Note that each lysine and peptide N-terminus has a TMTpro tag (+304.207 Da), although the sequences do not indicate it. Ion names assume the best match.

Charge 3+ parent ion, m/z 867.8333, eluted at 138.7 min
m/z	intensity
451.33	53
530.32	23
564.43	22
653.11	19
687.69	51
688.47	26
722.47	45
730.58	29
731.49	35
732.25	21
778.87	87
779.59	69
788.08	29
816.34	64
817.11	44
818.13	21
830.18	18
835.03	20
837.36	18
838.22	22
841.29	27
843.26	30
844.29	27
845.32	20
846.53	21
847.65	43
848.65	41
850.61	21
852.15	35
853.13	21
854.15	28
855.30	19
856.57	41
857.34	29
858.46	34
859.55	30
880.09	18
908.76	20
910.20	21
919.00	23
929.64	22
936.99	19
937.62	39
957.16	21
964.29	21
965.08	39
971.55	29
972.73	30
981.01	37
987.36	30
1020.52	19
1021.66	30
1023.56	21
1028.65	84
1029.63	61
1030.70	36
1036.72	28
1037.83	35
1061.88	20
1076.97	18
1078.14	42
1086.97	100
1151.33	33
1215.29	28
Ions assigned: y4 = 530.32 | b10 2+ = 687.69 | y6 = 730.58 | b5 or b13 2+ = 816.34 | y15 2+ = 837.36 | y7 = 858.46 | b6 = 929.64 | b15 2+ = 936.99 | y8 = 971.55 | y9 = 1028.65 | y9 isotope = 1029.63 | b17 2+ = 1036.72
Putative peptide: AVHFGLPYLASLGIQSLVQQR [90%]
Chemical formula: C114[13C]7H194N30[15N]2O31
Calculated mass: 2600.4763 Da
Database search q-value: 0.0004
Species: Homo sapiens
Measured neutral mass: 2600.478 Da
Residues the ladder does not order: A1-L6, P7-A10, S11-L12, S16-L17, V18-R21

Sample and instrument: Sample organism: Homo sapiens. Proteins were proteolysed with trypsin. Spectra were acquired by CID fragmentation; the instrument was Orbitrap Fusion Lumos. MS2 resolution: low (0.5 m/z tolerance).